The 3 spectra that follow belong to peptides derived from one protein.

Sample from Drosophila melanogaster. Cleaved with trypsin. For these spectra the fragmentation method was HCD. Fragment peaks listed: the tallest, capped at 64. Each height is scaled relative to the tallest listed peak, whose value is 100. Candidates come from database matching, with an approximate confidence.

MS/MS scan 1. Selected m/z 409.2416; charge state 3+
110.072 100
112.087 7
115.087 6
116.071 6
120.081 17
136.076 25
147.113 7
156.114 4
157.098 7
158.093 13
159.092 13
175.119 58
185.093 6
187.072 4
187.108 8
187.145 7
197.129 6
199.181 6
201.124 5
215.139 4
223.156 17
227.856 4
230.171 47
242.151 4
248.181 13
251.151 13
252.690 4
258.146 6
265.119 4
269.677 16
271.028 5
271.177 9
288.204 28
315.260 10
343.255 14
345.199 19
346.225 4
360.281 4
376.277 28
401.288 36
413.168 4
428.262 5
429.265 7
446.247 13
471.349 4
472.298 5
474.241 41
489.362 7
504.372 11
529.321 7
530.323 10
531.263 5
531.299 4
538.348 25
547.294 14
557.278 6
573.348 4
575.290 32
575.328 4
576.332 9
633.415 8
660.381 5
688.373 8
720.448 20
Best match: (tmt)-DETIHILR - 99%
Annotated peaks:
175.119  y1
288.204  y2
401.288  y3
538.348  y4
269.677  y4^2+
345.199  b1
474.241  b2
575.290  b3
688.373  b4
158.093  y1-NH3
271.177  y2-NH3
557.278  b3-H2O
446.247  a2
547.294  a3
660.381  a4
187.145  internal TI-CO
197.129  internal TI-H2O
215.139  internal TI
223.156  internal IH-CO
251.151  internal IH
110.072  H immonium
112.087  R-NH3 immonium
230.171  intact tag

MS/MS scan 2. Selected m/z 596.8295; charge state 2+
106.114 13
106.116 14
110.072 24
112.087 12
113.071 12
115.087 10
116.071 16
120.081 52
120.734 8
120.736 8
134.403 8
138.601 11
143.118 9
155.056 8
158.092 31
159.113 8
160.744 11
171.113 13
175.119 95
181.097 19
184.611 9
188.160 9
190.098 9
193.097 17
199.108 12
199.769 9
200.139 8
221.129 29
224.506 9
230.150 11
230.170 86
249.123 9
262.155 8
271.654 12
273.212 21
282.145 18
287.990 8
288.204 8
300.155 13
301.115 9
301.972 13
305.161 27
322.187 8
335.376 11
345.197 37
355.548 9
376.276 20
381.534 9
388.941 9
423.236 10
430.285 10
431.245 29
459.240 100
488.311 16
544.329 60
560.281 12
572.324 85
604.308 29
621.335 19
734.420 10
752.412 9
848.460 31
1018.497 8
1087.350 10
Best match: (tmt)-DNLPTTFR - 99%
Annotated peaks:
175.119  y1
322.187  y2
423.236  y3
621.335  y5
734.420  y6
848.460  y7
345.197  b1
459.240  b2
572.324  b3
158.092  y1-NH3
305.161  y2-NH3
604.308  y5-NH3
752.412  b5-H2O
431.245  a2
544.329  a3
171.113  internal PT-CO
181.097  internal PT-H2O
199.108  internal PT
221.129  internal TF-CO
249.123  internal TF
282.145  internal PTT-H2O
300.155  internal PTT
112.087  R-NH3 immonium
120.081  F immonium
230.170  intact tag

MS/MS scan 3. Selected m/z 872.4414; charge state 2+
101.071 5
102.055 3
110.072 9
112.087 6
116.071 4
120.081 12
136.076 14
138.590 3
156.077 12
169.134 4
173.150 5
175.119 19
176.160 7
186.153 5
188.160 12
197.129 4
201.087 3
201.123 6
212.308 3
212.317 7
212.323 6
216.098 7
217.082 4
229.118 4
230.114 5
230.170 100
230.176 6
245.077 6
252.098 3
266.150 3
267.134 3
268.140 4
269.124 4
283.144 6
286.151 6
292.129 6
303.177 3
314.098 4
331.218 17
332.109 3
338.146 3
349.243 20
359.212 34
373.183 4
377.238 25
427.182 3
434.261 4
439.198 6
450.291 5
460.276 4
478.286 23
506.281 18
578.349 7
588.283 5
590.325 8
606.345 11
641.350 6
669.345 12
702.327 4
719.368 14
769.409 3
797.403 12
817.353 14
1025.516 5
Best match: (tmt)-EFYQLDESLSQR - 99%
Annotated peaks:
175.119  y1
303.177  y2
590.325  y5
719.368  y6
359.212  b1
506.281  b2
669.345  b3
797.403  b4
1025.516  b6
286.151  y2-NH3
373.183  y3-NH3
331.218  a1
478.286  a2
641.350  a3
769.409  a4
314.098  internal DES-H2O
332.109  internal DES
439.198  internal FYQ
101.071  Q immonium
102.055  E immonium
112.087  R-NH3 immonium
120.081  F immonium
136.076  Y immonium
230.170  intact tag

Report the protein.
tRNA (cytosine(34)-C(5))-methyltransferase (Nsun2, Q9W4M9).

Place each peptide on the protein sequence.
DNLPTTFR (67-74), EFYQLDESLSQR (507-518), DETIHILR (662-669).

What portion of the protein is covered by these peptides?
Sequence coverage is 4% (28 of 746 residues).